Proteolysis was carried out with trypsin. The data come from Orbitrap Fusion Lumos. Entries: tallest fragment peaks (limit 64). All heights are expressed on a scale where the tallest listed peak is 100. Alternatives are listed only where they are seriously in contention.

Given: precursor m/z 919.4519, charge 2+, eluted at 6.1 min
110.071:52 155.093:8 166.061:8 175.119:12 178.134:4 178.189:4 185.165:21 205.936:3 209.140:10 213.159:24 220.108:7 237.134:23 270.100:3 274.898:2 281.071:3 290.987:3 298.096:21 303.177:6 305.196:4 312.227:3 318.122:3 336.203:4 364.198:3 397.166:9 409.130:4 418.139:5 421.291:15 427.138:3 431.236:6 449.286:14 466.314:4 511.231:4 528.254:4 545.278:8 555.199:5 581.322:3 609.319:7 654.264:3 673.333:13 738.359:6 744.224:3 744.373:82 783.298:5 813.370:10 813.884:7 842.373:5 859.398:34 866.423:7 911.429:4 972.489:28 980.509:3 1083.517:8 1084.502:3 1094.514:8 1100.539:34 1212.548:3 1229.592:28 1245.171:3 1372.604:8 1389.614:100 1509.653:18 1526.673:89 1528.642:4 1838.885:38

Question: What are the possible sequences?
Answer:
#1 LVVHC(cam)EQLDAQNQQR (99%)

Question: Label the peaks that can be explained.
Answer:
1389.61	y11
1526.67	y12
744.37	y6
110.07	immonium H
859.40	y7
1100.54	y9
972.49	y8
1229.59	y10
213.16	b2
237.13	internal VH
298.10	internal HC(cam)
185.17	a2
1509.65	y12-NH3
421.29	a4
449.29	b4
673.33	y5
175.12	y1
813.37	y13++
209.14	internal VH-CO
397.17	internal VHC(cam)
1083.52	y9-NH3
545.28	y4
866.42	b7
609.32	b5
431.24	y3
303.18	y2
738.36	b6
418.14	internal C(cam)EQ
555.20	internal HC(cam)EQ
842.37	y7-NH3
409.13	internal HC(cam)E-H2O
336.20	internal VVH
528.25	y4-NH3
1212.55	y10-NH3
427.14	internal HC(cam)E
581.32	a5
270.10	internal HC(cam)-CO
312.23	b3

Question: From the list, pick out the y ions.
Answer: y1, y2, y3, y4, y5, y6, y7, y8, y9, y10, y11, y12 and y13.